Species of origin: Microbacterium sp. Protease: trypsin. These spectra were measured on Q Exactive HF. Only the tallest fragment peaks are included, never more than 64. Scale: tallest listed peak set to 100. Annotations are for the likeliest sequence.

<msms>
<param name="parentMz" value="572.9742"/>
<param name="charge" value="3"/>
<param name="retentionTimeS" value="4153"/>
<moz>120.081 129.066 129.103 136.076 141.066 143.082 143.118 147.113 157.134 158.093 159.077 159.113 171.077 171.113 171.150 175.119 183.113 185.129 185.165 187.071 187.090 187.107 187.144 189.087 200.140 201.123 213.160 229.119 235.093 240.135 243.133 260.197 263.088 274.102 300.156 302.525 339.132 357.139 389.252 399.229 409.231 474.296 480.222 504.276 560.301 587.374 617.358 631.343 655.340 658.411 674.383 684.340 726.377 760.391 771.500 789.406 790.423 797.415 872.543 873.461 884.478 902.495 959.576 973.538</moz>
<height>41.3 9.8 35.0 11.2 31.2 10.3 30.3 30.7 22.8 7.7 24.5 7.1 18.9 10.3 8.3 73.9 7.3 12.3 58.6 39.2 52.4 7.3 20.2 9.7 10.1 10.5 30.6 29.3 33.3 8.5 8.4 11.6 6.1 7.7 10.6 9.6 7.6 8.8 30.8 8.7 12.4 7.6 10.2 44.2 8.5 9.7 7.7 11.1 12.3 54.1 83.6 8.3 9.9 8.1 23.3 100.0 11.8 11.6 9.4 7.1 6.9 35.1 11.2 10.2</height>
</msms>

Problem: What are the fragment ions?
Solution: y1 +R at 175.119, y3 +TL at 389.252, y4 +D at 504.276, y5 +I at 617.358, y6 +G at 674.383, y7 +D at 789.406, y8 +I at 902.495, y9 +A at 973.538, b2 +VL at 213.160, y1-NH3 at 158.093, y8-H2O at 884.478, b8-H2O at 655.340, b9-H2O at 726.377, b10-H2O at 797.415, a2 at 185.165, internal AID at 300.156

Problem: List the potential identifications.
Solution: VLTSGGASAAIDGIDTLR
Posterior probability: 0.99
Apparently also in the isolation window: ADSTLALDVLK, 2+, precursor 573.32. Ions: y1 at 147.113, b2 at 187.071, y2 at 260.197, b3 at 274.102, y4 at 474.296, y5 at 587.374, y6 at 658.411, y7 at 771.500, y8 at 872.543, y9 at 959.576